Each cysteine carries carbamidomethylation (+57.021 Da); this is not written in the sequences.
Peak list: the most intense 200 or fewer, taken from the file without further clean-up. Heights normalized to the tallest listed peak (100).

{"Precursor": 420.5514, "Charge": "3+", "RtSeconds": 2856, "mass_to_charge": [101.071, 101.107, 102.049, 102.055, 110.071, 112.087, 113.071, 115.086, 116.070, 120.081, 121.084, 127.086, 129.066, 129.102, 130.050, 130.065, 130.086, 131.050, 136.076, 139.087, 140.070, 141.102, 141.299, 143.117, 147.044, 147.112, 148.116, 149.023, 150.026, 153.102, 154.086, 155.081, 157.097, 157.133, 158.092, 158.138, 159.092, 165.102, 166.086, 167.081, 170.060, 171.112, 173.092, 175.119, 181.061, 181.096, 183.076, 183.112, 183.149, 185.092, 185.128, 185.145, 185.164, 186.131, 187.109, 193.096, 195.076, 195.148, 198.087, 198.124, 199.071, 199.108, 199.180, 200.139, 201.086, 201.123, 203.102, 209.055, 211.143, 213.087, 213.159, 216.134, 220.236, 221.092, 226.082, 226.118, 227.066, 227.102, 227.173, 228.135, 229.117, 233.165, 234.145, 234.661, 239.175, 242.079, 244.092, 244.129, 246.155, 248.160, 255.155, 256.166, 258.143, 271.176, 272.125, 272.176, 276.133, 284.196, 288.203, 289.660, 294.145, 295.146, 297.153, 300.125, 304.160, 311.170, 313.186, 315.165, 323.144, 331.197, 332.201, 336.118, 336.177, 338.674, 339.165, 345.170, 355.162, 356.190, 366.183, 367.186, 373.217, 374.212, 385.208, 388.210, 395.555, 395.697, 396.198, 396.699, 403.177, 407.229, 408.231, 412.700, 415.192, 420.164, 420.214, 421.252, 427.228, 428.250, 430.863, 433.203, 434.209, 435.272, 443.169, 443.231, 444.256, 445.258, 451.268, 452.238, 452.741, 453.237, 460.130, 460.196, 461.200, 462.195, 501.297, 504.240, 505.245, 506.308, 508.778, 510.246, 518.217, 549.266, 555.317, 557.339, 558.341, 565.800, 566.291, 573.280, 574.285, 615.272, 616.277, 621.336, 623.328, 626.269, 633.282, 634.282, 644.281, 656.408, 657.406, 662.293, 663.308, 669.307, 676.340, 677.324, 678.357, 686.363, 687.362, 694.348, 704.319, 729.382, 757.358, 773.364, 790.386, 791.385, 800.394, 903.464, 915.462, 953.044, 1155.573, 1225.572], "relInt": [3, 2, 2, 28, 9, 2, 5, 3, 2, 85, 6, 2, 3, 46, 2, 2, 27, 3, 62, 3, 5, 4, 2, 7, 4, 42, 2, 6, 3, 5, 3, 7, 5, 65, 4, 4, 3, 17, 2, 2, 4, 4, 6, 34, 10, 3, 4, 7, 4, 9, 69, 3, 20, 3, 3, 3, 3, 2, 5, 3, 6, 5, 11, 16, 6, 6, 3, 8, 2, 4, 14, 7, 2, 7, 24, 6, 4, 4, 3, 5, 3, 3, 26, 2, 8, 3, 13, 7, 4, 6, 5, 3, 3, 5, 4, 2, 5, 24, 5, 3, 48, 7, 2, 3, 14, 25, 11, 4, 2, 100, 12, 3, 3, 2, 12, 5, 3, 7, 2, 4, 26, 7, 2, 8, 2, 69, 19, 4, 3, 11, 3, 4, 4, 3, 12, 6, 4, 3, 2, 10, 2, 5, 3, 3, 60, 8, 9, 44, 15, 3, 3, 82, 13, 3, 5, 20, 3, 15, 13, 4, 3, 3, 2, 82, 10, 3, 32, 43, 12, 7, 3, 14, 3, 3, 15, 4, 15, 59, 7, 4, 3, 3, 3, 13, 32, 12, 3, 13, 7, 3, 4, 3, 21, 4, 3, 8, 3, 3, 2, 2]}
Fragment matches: 101.107 (imm K) | 102.055 (a1) | 112.087 (imm R-17) | 129.102 (y1-18) | 130.086 (y1-17) | 147.112 (y1) | 148.116 (y1 isotope) | 157.097 (y3-18^2+) | 216.134 (y2-18) | 226.082 (b2-18) | 227.066 (b2-17) | 234.145 (y2) | 244.092 (b2) | 284.196 (int. ILG) | 313.186 (y3-18) | 331.197 (y3) | 332.201 (y3 isotope) | 339.165 (b3-18) | 345.170 (int. GMR) | 367.186 (y6^2+) | 395.697 (y7^2+) | 396.198 (y7^2+ isotope) | 396.699 (y7^2+ 2nd isotope) | 403.177 (int. MRD) | 443.231 (y8-18^2+) | 452.238 (y8^2+) | 452.741 (y8^2+ isotope) | 460.196 (int. GMRD) | 461.200 (int. GMRD isotope) | 508.778 (y9^2+) | 565.800 (y10^2+) | 773.364 (y7-17) | 790.386 (y7) | 791.385 (y7 isotope) | 903.464 (y8)
Best hit: ENILGMRDPSK, almost certain
Molecular formula: C52H90N16O18S
Monoisotopic mass: 1258.6340 Da
Mass error: -1.3 ppm
Share of listed intensity explained: 32%
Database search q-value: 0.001
Precursor neutral mass: 1258.632 Da
Probable co-eluting peptide: YGDAFIR (2+), giving 175.119 (y1) | 221.092 (b2) | 288.203 (y2) | 336.118 (b3) | 435.272 (y3) | 506.308 (y4) | 621.336 (y5) | 678.357 (y6)

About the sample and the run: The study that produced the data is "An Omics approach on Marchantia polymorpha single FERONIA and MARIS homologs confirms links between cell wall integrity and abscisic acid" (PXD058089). In terms of species, the sample is from Marchantia polymorpha. Recorded for this sample: run type: fraction series; material: thallus with rhizoids; pooled conditions: Tak-1, Tak-2, Mpfer-1, Mpmri-1; extract: strong cation exchange fractionation; fraction: SCX fraction 8. The protease used was trypsin. Spectra were recorded on Q Exactive Plus using HCD fragmentation.